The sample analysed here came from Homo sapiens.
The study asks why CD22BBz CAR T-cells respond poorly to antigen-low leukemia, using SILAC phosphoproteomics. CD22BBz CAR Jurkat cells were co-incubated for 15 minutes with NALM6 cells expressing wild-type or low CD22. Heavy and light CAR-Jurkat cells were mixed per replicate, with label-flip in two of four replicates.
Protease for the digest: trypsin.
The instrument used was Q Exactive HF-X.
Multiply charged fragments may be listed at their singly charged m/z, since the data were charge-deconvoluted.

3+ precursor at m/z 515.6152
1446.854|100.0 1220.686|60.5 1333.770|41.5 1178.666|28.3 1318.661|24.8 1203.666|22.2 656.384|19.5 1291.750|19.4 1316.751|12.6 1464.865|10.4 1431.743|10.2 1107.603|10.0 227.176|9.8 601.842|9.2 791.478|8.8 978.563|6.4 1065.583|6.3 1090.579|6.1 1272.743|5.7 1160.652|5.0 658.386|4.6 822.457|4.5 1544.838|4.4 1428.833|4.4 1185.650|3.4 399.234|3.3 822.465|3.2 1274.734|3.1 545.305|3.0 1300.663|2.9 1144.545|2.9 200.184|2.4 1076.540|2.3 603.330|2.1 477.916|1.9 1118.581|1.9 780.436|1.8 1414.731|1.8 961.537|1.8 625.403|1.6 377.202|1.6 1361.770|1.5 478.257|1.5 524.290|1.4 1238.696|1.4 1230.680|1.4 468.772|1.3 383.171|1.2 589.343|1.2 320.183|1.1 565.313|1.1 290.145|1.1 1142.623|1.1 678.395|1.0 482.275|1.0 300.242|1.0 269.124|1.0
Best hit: LLLERPS(ph)PIRDR
Certainty: near certain
Mods: phosphorylation on S7
Chemical formula: C64H114N21O21P
Matched intensity: 45%
Source protein: RNA-binding protein 15 (RBM15, Q96T37)
Residues: 694-705
Residues the ladder does not order: L3-E4, P6-S7, P8-R10, D11-R12
Peak assignments: 227.176 = b2, 290.145 = y2, 320.183 = y5-NH3^2+, 399.234 = internal LER, 482.275 = internal PIRD, 625.403 = b5, 656.384 = y5, 791.478 = b7-H3PO4, 822.457 = y7-H3PO4, 978.563 = y8-H3PO4, 1076.540 = y8, 1107.603 = y9-H3PO4, 1220.686 = y10-H3PO4, 1272.743 = b11-H3PO4, 1300.663 = y10-H2O, 1318.661 = y10, 1333.770 = y11-H3PO4, 1414.731 = y11-NH3, 1431.743 = y11, 1544.838 = precursor